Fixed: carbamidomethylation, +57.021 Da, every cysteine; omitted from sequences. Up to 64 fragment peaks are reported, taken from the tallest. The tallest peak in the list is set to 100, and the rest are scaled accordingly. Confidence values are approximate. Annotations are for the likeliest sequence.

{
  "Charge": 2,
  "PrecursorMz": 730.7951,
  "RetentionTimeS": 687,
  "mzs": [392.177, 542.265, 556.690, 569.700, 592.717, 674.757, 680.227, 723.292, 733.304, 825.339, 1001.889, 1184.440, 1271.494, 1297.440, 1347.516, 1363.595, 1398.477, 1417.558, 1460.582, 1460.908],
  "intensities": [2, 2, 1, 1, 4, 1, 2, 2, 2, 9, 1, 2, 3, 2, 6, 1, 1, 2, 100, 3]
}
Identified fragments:
| m/z | ion |
|---|---|
| 825.339 | y7 |
| 1184.440 | y10 |
| 592.717 | y10^2 |
| 1347.516 | y11 |
| 392.177 | b3 |
| 733.304 | b6 |
| 1460.582 | precursor |
Likeliest peptide: LYDEDPADHDDR
Confidence: 0.90
Molecular formula: C60H85N17O26
Precursor error: -6.5 ppm
Explained intensity: 85%
Bond coverage: 5 of 11
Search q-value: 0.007
Taxon: Periconia digitata
Stretches of unproven order: E4-D5, A7-R12

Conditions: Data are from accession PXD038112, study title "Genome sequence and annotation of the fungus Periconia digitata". The sample was obtained from Periconia digitata. Recorded for this sample: strain: Y3 (CNCM I-4278); material: mycelium. Digestion protease: trypsin. Recorded on timsTOF Pro.